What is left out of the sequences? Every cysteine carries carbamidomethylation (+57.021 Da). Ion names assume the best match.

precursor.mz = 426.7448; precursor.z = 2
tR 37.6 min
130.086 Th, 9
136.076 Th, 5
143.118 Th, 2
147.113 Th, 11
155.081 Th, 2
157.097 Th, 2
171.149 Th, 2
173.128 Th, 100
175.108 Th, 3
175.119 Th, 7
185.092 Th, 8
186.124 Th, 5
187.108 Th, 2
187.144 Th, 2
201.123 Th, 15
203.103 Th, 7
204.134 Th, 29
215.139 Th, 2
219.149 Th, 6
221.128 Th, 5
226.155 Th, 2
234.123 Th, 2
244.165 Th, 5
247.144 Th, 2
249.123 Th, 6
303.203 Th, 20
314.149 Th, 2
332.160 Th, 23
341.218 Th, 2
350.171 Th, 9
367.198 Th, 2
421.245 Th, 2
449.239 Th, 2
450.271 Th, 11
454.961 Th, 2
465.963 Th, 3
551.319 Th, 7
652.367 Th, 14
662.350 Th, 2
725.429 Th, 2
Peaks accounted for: 130.086 -> y1-17, 147.113 -> y1, 157.097 -> VG internal, 173.128 -> a2, 175.108 -> TT-28 internal, 185.092 -> TT-18 internal, 186.124 -> y2-18, 187.108 -> y2-17, 187.144 -> LT-28 internal, 201.123 -> b2, 203.103 -> TT internal, 204.134 -> y2, 215.139 -> LT internal, 219.149 -> FV-28 internal, 221.128 -> TF-28 internal, 247.144 -> FV internal, 249.123 -> TF internal, 303.203 -> y3, 332.160 -> TTF-18 internal, 350.171 -> TTF internal, 449.239 -> TTFV internal, 450.271 -> y4, 551.319 -> y5, 652.367 -> y6
Possible identities:
* SLTTFVGK (0.99)
Mods: none | Formula: C39H65N9O12 | Error: -0.3 ppm | Intensity explained: 87% | Protein match: Titin (TTN, Q8WZ42) | Position in protein: 4486-4493 | Taxon: Homo sapiens | Precursor neutral mass: 851.475 Da

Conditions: The sample derives from Homo sapiens. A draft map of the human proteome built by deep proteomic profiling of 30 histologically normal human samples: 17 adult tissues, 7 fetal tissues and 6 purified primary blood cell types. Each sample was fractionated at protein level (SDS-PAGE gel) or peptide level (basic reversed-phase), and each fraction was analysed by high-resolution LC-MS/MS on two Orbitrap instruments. Experimental condition: clinical group: histologically normal; time: fetal; material: heart; extract: SDS-PAGE gel protein fractionation; method: gel fractionation, LTQ Orbitrap Velos; fraction: 04. The protease here was trypsin. Note that fragmentation was by HCD.